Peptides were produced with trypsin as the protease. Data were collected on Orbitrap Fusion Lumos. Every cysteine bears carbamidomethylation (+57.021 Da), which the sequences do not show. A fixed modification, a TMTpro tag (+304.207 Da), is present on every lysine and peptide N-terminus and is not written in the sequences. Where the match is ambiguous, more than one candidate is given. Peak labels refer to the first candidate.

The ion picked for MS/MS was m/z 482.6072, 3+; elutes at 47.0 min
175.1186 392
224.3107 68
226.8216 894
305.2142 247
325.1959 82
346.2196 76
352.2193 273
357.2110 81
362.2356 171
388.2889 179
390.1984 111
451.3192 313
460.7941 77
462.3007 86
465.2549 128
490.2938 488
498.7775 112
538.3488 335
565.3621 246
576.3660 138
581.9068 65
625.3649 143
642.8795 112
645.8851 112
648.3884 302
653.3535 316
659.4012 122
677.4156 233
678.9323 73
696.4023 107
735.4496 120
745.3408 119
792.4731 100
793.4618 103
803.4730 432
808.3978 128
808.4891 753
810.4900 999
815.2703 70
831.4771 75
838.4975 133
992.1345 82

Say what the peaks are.
* 451.3192 = y1
* 565.3621 = y2
* 696.4023 = y3
* 793.4618 = y4
* 362.2356 = b1
* 490.2938 = b2
* 653.3535 = b3
* 462.3007 = a2
* 625.3649 = a3
* 305.2142 = whole tag

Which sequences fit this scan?
GQYPMNK - 99%

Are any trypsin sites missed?
Count: 0.

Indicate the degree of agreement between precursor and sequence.
Expected m/z 482.6071; deviation +0.3 ppm.